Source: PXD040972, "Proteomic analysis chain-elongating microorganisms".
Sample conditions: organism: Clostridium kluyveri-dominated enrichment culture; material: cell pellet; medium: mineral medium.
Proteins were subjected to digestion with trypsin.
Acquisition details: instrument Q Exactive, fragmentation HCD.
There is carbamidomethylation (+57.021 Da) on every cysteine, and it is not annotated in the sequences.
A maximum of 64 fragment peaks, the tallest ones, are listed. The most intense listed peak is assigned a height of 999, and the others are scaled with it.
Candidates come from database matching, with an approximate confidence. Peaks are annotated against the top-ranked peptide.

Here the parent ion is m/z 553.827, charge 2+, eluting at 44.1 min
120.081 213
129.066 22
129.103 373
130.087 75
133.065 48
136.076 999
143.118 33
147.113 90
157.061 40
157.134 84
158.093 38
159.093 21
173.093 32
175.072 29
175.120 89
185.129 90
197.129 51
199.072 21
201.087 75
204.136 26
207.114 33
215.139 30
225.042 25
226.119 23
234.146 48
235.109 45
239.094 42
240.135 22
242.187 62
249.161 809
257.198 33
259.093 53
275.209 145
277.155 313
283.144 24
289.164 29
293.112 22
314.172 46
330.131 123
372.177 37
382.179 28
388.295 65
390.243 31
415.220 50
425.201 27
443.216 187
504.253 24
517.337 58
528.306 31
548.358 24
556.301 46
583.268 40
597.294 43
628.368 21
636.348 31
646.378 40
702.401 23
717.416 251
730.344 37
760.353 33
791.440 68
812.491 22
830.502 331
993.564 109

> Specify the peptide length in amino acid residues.
Number of residues: 9.

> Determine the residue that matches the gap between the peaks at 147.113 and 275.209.
The residue matching the gap of 128.096 is lysine (K), residue mass 128.095.

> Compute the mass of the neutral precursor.
The m/z less the proton mass (1.00728), all multiplied by 2, is 1105.639 Da.

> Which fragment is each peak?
[(147.113, "y1+ +K"), (275.209, "y2+ +K"), (388.295, "y3+ +I"), (517.337, "y4+ +E"), (646.378, "y5+ +E"), (717.416, "y6+ +A"), (830.502, "y7+ +L"), (993.564, "y8+ +Y"), (277.155, "b2+ +LY"), (390.243, "b3+ +L"), (129.103, "y1-H2O+"), (130.087, "y1-NH3+"), (257.198, "y2-H2O+"), (628.368, "y5-H2O+"), (812.491, "y7-H2O+"), (249.161, "a2+"), (157.134, "int. LA-CO"), (173.093, "int. AE-CO"), (185.129, "int. LA"), (201.087, "int. AE"), (242.187, "int. IK"), (259.093, "int. EE"), (314.172, "int. LAE"), (330.131, "int. AEE"), (372.177, "int. EEI"), (443.216, "int. LAEE"), (136.076, "Y immonium")]

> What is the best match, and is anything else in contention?
1. LYLAEEIKK	0.99

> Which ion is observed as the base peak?
You are looking at Y immonium at m/z 136.076, which corresponds to the immonium ion of tyrosine.

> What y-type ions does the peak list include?
y1, y2, y3, y4, y5, y6, y7 and y8.

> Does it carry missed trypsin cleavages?
Missed cleavages: 1; C-terminal to K8.

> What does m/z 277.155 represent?
m/z 277.155 corresponds to b2+, i.e. the first 2 residues (LY), charge 1+.